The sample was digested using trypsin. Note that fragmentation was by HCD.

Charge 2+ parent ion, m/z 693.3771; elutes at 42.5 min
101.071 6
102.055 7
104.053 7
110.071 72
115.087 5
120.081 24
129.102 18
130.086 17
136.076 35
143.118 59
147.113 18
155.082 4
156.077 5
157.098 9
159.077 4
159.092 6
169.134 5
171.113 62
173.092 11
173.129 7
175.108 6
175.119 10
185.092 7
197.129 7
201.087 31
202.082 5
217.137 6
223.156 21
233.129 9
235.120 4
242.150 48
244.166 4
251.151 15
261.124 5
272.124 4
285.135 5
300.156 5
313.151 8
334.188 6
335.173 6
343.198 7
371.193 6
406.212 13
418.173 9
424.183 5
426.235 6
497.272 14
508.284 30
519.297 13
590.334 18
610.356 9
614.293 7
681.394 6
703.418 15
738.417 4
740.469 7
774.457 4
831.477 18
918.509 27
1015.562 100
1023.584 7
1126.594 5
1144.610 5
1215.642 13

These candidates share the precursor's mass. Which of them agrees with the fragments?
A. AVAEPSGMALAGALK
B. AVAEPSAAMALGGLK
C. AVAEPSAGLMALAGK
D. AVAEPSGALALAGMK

D; AVAEPSGALALAGMK.

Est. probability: 99%
Fragment annotation: 102.055 immonium E | 104.053 immonium M | 129.102 y_1-H2O | 130.086 y_1-NH3 | 143.118 a_2 | 147.113 y_1 | 157.098 internal PS-CO | 171.113 b_2 | 173.092 internal AE-CO | 185.092 internal PS | 201.087 internal AE | 242.150 b_3 | 261.124 y_2-NH3 | 300.156 internal VAE | 313.151 internal PSGA | 335.173 y_3 | 343.198 a_4 | 371.193 b_4 | 406.212 y_4 | 426.235 internal PSGAL | 497.272 internal PSGALA | 508.284 y_11++ | 519.297 y_5 | 590.334 y_6 | 703.418 y_7 | 774.457 y_8 | 831.477 y_9 | 918.509 y_10 | 1015.562 y_11 | 1126.594 y_12-H2O | 1144.610 y_12 | 1215.642 y_13